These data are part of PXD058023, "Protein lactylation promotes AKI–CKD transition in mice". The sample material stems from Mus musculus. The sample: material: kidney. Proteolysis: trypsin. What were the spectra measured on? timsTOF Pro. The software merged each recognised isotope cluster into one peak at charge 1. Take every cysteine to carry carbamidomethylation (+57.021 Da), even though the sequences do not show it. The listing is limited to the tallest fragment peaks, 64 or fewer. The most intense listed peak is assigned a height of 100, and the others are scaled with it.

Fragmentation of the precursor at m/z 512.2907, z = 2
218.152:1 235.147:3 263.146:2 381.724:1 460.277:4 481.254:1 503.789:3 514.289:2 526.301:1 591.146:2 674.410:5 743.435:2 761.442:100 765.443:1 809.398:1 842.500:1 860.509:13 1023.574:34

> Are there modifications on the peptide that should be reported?
Yes, as follows: hydroxyisobutyrylation on K4.

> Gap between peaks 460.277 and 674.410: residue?
Observed difference: 214.133. Matching residue: lysine (K) with hydroxyisobutyrylation. Residue mass: 214.132.

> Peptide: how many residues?
A total of 8 residues.

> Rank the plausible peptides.
  YVSK(+86.04)ELAK [90%]

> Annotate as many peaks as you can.
y2 218.152
a2 235.147
y4 460.277
y5 674.410
y6-H2O 743.435
y6 761.442
y7-H2O 842.500
y7 860.509
precursor 1023.574

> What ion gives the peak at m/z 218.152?
Peak m/z 218.152 -> y2: the last 2 residues (AK), charge 1+.

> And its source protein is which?
Eukaryotic translation initiation factor 5 (Eif5, P59325), residues 360 to 367.